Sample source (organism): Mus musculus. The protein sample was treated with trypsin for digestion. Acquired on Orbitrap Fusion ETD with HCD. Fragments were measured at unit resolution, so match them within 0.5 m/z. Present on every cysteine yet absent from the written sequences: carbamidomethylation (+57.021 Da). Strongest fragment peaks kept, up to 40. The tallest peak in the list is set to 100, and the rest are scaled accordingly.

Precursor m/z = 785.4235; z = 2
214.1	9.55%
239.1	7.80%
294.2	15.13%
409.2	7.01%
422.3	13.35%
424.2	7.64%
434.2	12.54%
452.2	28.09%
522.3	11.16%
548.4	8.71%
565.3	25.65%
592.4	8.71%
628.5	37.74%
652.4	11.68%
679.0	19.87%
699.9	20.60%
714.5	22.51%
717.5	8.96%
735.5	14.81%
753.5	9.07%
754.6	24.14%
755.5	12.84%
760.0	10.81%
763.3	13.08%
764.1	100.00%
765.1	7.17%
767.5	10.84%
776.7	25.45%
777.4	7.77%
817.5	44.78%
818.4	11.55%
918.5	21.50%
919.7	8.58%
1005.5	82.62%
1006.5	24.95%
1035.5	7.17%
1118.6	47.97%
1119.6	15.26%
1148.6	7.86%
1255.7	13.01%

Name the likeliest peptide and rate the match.
[Carbamyl]-VATHLSTPQGLQFK (85%); alternatively another sequence or form (15%)

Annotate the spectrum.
[(294.2, "y2+"), (422.3, "y3+"), (592.4, "y5+"), (817.5, "y7+"), (409.2, "y7++"), (918.5, "y8+"), (1005.5, "y9+"), (1118.6, "y10+"), (1255.7, "y11+"), (628.5, "y11++"), (679.0, "y12++"), (714.5, "y13++"), (214.1, "b2+"), (452.2, "b4+"), (565.3, "b5+"), (652.4, "b6+"), (753.5, "b7+"), (1035.5, "b10+"), (1148.6, "b11+"), (434.2, "b4-H2O+"), (735.5, "b7-H2O+"), (424.2, "a4+"), (776.7, "parent-H2O++"), (818.4, "y7+ 13C"), (919.7, "y8+ 13C"), (1006.5, "y9+ 13C"), (1119.6, "y10+ 13C")]

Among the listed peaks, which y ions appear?
y2, y3, y5, y7, y8, y9, y10, y11, y12 and y13.